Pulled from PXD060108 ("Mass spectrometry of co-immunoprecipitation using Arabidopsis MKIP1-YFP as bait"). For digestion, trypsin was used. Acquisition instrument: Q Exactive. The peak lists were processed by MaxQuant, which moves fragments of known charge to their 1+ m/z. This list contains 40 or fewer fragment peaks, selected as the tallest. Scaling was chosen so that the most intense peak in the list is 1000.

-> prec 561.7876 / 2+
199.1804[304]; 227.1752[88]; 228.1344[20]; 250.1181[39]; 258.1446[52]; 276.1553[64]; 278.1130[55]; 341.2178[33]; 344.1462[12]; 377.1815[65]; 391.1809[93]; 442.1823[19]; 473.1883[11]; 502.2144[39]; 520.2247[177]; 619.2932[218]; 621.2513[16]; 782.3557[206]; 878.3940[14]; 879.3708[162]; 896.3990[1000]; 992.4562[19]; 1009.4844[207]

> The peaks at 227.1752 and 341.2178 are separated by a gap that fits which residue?
The two peaks differ by 114.0426; this matches asparagine (N), residue mass 114.0429.

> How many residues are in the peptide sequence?
9 residues.

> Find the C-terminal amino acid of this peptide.
K, lysine.

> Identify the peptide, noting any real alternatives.
IINYVEDEK [very high, 99%]

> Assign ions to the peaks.
y7 (896.40), a2 (199.18), y5 (619.29), y8 (1009.48), y6 (782.36), y4 (520.22), y7-NH3 (879.37), y3 (391.18), b2 (227.18), int NYV (377.18), y2 (276.16), int NY (278.11), y2-H2O (258.14), y4-H2O (502.21), int NY-CO (250.12), b3 (341.22), int IN (228.13), y8-NH3 (992.46), y7-H2O (878.39), int VED (344.15), int VEDE (473.19)

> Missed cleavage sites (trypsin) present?
Zero missed sites.

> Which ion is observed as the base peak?
The peak at m/z 896.3990 is the ion y7, which here means the last 7 residues (NYVEDEK), charge 1+.

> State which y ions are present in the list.
y2, y3, y4, y5, y6, y7 and y8.

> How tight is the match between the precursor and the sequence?
The computed m/z is 561.7875; the error is therefore +0.2 ppm.